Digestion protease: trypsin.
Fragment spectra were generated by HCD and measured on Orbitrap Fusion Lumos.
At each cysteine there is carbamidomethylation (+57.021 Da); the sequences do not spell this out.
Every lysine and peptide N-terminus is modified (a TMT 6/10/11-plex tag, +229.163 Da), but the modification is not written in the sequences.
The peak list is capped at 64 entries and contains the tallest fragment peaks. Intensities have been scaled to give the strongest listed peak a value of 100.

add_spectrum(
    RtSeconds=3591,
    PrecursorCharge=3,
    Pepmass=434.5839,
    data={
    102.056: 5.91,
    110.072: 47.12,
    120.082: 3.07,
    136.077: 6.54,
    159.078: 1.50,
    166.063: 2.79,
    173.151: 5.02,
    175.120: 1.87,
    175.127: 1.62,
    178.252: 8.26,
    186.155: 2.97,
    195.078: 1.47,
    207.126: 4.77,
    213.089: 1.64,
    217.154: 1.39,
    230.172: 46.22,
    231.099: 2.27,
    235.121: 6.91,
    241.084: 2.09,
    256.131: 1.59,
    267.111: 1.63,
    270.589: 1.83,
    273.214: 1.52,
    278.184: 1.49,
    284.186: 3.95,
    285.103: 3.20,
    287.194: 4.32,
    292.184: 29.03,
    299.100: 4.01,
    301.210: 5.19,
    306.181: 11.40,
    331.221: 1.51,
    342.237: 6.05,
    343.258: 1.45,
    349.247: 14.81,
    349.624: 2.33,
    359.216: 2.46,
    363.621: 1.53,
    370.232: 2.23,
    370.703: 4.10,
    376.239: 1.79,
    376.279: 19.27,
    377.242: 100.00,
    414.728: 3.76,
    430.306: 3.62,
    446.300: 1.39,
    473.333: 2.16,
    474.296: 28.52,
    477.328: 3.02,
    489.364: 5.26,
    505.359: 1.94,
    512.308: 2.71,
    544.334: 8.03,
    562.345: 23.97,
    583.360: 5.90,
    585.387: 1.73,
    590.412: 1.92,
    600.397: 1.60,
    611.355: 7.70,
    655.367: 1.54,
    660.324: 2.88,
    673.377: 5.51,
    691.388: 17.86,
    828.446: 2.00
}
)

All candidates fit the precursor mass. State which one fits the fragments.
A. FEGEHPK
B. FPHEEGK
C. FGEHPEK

Best fit: B
b and y ions matched: 3 for A, 11 for B and 2 for C.

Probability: 99%
Annotated peaks: 376.279 is y1 | 217.154 is y2^2+ | 562.345 is y3 | 691.388 is y4 | 828.446 is y5 | 414.728 is y5^2+ | 377.242 is b1 | 474.296 is b2 | 611.355 is b3 | 306.181 is b3^2+ | 370.703 is b4^2+ | 544.334 is y3-H2O | 673.377 is y4-H2O | 349.247 is a1 | 446.300 is a2 | 583.360 is a3 | 207.126 is internal PH-CO | 235.121 is internal PH | 267.111 is internal HE | 102.056 is imm(E) | 110.072 is imm(H) | 120.082 is imm(F) | 230.172 is cleaved tag